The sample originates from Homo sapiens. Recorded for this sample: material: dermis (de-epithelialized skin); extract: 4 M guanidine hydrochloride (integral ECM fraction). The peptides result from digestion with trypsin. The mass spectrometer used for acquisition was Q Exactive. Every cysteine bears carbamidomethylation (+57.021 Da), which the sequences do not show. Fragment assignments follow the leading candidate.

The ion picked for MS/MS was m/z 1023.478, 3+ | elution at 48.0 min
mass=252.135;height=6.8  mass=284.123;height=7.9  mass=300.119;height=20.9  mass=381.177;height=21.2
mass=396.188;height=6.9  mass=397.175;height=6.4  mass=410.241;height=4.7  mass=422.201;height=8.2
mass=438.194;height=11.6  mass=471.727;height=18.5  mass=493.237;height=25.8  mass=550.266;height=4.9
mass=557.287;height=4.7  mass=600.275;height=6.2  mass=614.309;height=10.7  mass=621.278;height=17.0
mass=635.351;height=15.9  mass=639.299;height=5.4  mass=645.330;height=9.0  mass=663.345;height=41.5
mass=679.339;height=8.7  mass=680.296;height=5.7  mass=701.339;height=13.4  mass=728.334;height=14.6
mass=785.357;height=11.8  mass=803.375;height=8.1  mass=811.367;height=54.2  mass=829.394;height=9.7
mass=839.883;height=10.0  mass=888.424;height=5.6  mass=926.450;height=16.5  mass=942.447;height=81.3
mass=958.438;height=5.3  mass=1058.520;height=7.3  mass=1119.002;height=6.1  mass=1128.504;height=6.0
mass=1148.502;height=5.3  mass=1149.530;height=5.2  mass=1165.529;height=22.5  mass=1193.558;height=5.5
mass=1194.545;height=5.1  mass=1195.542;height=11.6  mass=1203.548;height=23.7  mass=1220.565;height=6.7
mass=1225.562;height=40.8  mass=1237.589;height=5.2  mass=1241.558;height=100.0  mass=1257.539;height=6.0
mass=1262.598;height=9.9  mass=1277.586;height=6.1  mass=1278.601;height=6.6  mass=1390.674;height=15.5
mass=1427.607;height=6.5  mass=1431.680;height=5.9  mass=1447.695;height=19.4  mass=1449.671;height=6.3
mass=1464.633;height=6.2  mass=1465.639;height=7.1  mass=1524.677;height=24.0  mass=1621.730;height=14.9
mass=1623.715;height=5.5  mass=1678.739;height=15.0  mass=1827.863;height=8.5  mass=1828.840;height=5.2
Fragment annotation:
y5: 557.29
y6 +G: 614.31
y7 +S: 701.34
y9 +GA: 829.39
y10 +P[Oxidation]: 942.45
y10++: 471.73
y12 +GE: 1128.50
y13 +P[Oxidation]: 1241.56
y13++: 621.28
y15 +GE: 1427.61
y16 +P: 1524.68
y17 +P: 1621.73
y17++: 811.37
y18 +G: 1678.74
y18++: 839.88
y25++: 1203.55
y31++: 1449.67
b8: 663.35
b12: 1058.52
b14 +GF: 1262.60
b15 +Q: 1390.67
b16 +G: 1447.70
b20: 1827.86
y25-H2O++: 1194.55
b8-H2O: 645.33
a8: 635.35
internal-GPP: 252.14
internal-PGE: 284.12
internal-GEP[Oxidation]: 300.12
internal-PPGE: 381.18
internal-P[Oxidation]GPQ: 396.19
internal-P[Oxidation]GPPG: 422.20
internal-P[Oxidation]GPPGA: 493.24
internal-P[Oxidation]GPQGF: 600.28
Top candidate: GLP[Oxidation]GPPGAP[Oxidation]GPQGFQGPPGEP[Oxidation]GEP[Oxidation]GASGPMGPR
Match confidence: doubtful